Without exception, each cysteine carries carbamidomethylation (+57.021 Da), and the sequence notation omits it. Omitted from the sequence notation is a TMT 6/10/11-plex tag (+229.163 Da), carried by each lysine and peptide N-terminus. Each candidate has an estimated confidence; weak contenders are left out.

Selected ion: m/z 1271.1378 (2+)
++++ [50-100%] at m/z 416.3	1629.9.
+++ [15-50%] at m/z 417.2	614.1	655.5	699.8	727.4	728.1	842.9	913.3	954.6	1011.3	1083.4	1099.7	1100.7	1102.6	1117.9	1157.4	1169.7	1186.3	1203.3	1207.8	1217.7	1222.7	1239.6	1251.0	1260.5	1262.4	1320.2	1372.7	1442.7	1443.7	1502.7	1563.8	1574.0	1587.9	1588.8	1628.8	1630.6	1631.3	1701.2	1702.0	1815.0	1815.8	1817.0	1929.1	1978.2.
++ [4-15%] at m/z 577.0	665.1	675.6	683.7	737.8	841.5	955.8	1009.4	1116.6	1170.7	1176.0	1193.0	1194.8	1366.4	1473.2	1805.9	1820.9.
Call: ADPTLWGECLSGALYLQDFR
ID confidence: 0.90
Modifications: only the fixed ones | Chemical formula: C112[13C]4H174N27[15N]O34S | Mass error: +1.5 ppm | Intensity explained: 34% | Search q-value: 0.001 | Protein match: Arsenite methyltransferase (PAPYR_6075, A0ABQ8UL97) | Protein positions: 202-221 | Protein's organism: Paratrimastix pyriformis | Neutral mass: 2540.261 Da
Matched peaks:
b2: 416.3
y15 13C: 1815.8
y14: 1628.8
y12: 1442.7
y12 13C: 1443.7
y15: 1815.0
y10: 1169.7
y7: 954.6
b8: 1099.7
b2 13C: 417.2
b13: 1587.9
b5: 727.4
b10: 1372.7
precursor-H2O^2: 1262.4
y10 13C: 1170.7
y6: 841.5

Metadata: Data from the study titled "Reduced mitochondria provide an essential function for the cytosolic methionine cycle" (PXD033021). Sample from Paratrimastix pyriformis. Recorded for this sample: material: cells; tmt channels: differential centrifugation subcellular fractions (LOPIT). Protease for the digest: trypsin. MS2 spectra: CID, acquired on Orbitrap Fusion. Fragment tolerance: 0.5 m/z.